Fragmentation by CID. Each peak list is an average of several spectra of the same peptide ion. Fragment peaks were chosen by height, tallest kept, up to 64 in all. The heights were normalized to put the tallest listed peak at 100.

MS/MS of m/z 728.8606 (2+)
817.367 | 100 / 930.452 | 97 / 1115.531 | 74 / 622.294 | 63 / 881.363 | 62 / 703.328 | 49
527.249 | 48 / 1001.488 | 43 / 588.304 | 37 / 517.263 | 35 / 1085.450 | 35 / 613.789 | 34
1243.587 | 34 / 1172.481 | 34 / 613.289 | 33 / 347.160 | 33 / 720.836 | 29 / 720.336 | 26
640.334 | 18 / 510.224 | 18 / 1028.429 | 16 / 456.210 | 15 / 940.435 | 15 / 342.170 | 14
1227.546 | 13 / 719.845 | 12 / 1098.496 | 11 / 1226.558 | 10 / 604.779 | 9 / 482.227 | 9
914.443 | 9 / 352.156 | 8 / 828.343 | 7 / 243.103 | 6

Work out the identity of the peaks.
347.160: y3 +GDR, 517.263: y5 +GI, 588.304: y6 +A, 703.328: y7 +D, 817.367: y8 +N, 930.452: y9 +L, 1001.488: y10 +A, 1115.531: y11 +N, 1243.587: y12 +Q, 622.294: y12^2, 342.170: b3 +NVQ, 456.210: b4 +N, 527.249: b5 +A, 640.334: b6 +L, 940.435: b9 +NDA, 1098.496: y11-NH3, 1226.558: y12-NH3, 613.289: y12-H2O^2, 613.789: y12-NH3^2, 510.224: b5-NH3, 719.845: parent-H2O^2, 720.336: parent-NH3^2, 243.103: internal QN, 720.836: parent-NH3^2 isotope, 1227.546: y12-NH3 isotope

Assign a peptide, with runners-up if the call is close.
* NVQNALNDAGIGDR (confident)

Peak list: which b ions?
b3, b4, b5, b6 and b9.